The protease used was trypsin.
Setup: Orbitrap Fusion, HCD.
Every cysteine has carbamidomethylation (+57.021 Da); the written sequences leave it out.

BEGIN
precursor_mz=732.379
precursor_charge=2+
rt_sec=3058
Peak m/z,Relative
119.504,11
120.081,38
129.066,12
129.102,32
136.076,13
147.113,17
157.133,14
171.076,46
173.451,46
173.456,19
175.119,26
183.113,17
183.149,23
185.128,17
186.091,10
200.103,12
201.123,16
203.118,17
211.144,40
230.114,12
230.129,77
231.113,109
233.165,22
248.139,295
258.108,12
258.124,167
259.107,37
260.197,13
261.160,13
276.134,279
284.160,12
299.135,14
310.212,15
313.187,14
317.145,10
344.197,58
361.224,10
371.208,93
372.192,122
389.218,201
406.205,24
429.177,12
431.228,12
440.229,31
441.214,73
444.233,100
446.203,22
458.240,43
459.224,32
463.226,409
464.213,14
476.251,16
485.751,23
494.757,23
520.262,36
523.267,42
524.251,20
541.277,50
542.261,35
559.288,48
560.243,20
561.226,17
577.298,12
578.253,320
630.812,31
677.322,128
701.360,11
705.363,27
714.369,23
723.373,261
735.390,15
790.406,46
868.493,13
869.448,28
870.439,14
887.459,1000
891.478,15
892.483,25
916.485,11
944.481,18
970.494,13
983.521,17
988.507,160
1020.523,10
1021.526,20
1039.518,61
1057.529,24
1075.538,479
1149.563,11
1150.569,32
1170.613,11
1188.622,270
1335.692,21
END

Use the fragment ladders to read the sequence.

The precursor sits at m/z 732.379 with charge 2+, so the neutral mass is 1462.743 Da.

Stepping through the y ions from the C-terminus, beginning from water plus a proton (19.018):
y1 175.119: +156.101 = R
y ion 406.205: +231.086 = a gap that may be A + C(+57.02) (this step gives no order)
y ion 463.226: +57.021 = G
y ion 578.253: +115.027 = maybe D
y ion 677.322: +99.069 = V
y ion 790.406: +113.084 = L/I
y ion 887.459: +97.053 = P
y ion 988.507: +101.048 = T
y ion 1075.538: +87.031 = S
y ion 1188.622: +113.084 = L/I
y ion 1335.692: +147.070 = F
Spacing between the final y ion and MH+: 128.06 = Q

b ladder (N-terminus first), start = proton (1.007):
b2 276.134: +275.127 = a gap that may be F + Q, or K + M(+15.99) (this step gives no order)
b3 389.218: +113.084 = L/I
b4 476.251: +87.033 = S
b5 577.298: +101.047 = T

Result: QFLSTPLV<gap 115.027>G<gap 231.086>R, incomplete where a mass is shown. L is written for L/I.

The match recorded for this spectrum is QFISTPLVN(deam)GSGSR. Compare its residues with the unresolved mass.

115.027 = N(deam) (calculated 115.027)
231.086 = SGS (calculated 231.086)
Its calculated mass is 1462.742 Da, and the precursor gives 1462.743.

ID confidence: near certain
Peak assignments: 887.459 y9+, 1075.538 y11+, 463.226 y5+, 578.253 y6+, 248.139 a2+, 276.134 b2+, 1188.622 y12+, 723.373 precursor-H2O++, 389.218 b3+, 258.124 b2-H2O+, 988.507 y10+, 677.322 y7+, 372.192 b3-NH3+, 444.233 y9++, 371.208 b3-H2O+, 559.288 b5-H2O+, 790.406 y8+, 458.240 b4-H2O+, 211.144 internal PL, 120.081 immonium F, 259.107 b2-NH3+, 459.224 b4-NH3+, 869.448 y9-H2O+, 175.119 y1+, 1057.529 y11-H2O+, 406.205 y4+, 485.751 y10-H2O++, 183.149 internal PL-CO, 494.757 y10++, 233.165 internal FI-CO, 446.203 y5-NH3+, 1335.692 y13+, 560.243 y6-H2O+, 983.521 b9-H2O+, 561.226 y6-NH3+, 183.113 internal IS-H2O, 201.123 internal IS, 476.251 b4+, 310.212 internal PLV, 870.439 y9-NH3+, 261.160 internal FI, 868.493 b8-H2O+, 970.494 y10-H2O+, 577.298 b5+, 1170.613 y12-H2O+, 361.224 a3+